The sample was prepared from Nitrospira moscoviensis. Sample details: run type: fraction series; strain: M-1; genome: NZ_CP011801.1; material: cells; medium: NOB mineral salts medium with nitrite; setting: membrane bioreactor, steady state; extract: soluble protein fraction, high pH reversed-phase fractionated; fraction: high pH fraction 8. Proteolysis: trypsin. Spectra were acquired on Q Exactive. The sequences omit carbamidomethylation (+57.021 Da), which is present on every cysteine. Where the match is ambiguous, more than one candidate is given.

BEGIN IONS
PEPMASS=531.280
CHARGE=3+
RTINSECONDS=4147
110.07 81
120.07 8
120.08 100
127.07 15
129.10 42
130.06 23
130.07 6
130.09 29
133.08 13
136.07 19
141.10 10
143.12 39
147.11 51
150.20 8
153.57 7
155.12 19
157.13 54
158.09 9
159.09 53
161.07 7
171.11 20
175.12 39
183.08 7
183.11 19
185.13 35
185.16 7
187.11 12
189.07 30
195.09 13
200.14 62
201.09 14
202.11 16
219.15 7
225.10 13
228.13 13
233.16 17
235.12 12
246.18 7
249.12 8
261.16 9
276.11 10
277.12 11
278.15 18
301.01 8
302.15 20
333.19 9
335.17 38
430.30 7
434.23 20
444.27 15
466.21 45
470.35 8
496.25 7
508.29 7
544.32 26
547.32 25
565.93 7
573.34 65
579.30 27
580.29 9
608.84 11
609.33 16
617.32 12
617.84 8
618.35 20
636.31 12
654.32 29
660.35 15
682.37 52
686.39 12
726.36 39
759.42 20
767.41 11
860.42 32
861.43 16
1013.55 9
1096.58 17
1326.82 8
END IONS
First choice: LASSHGTLVFLMGMK
Match probability: 99%
Alternative assignments: none in contention
Mods: none
Chemical formula: C71H118N18O19S2
Monoisotopic mass: 1590.8262 Da
Explained intensity: 41%
Protein: uroporphyrinogen-III C-methyltransferase (hemD, A0A0K2GBE6)
Position in protein: 166-180
Protein's organism: Nitrospira moscoviensis
Observed mass: 1590.818 Da
Matched peaks:
m/z 110.07: immonium H
m/z 120.08: immonium F
m/z 129.10: y1-H2O
m/z 130.09: y1-NH3
m/z 147.11: y1
m/z 157.13: a2
m/z 185.13: b2
m/z 225.10: y4-NH3++
m/z 278.15: y2
m/z 302.15: internal LMG
m/z 335.17: y3
m/z 466.21: y4
m/z 496.25: b5
m/z 579.30: y5
m/z 617.32: y11++
m/z 636.31: b7-H2O
m/z 654.32: b7
m/z 726.36: y6
m/z 767.41: b8
m/z 1013.55: b10
m/z 1096.58: y10
Likely co-fragmented peptide: RNLFEAELALTGTR, 3+, precursor 530.96. Ions: y1 175.12, y3 333.19, y4 434.23, y5 547.32, y6 618.35, b5 660.35